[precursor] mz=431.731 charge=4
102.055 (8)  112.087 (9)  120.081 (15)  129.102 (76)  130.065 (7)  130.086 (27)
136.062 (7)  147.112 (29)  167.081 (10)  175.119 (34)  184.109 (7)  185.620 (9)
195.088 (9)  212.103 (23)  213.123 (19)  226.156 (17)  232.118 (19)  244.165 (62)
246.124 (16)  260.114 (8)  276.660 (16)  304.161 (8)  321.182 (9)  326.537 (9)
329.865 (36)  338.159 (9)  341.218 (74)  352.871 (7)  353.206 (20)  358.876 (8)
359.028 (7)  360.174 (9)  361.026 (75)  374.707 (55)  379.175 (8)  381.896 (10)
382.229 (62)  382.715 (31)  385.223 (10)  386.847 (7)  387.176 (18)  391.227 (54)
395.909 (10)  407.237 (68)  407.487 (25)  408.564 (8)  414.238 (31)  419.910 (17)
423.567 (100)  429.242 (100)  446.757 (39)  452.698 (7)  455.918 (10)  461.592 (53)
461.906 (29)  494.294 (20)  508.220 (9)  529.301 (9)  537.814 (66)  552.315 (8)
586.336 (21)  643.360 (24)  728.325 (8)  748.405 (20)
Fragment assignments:
* 147.112 = y1
* 244.165 = y2
* 341.218 = y3
* 552.315 = y5
* 276.660 = y5++
* 185.620 = b3++
* 382.715 = b7++
* 446.757 = b8++
* 461.906 = b12+++
* 129.102 = y1-H2O
* 130.086 = y1-NH3
* 226.156 = y2-H2O
* 353.206 = b3-NH3
* 494.294 = b9-H2O++
* 537.814 = b10-H3PO4++
* 586.336 = b11-H3PO4++
* 643.360 = b12-H3PO4++
* 407.237 = p-H3PO4++++
* 102.055 = Imm-E
* 112.087 = Imm-R-NH3
* 407.487 = p-H3PO4++++ 13C
Candidates, best first:
* RGRPPAEKLS(ph)PNPPK, probability 0.99
Molecular formula: C72H123N24O23P | Calculated monoisotopic mass: 1722.8931 Da | Backbone bonds with an ion: 7 of 14 | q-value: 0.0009 | Organism: Homo sapiens | Order not shown by the fragments: R1-R3, P4-E7, L9-S10, P11-N12

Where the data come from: Sample source (organism): Homo sapiens. Recorded for this sample: health: multiple myeloma; strain: MM.1S; extract: phosphopeptide enrichment (Fe3+-IMAC). The proteins had been digested by trypsin. Precursors were fragmented using HCD; instrument: Q Exactive Plus.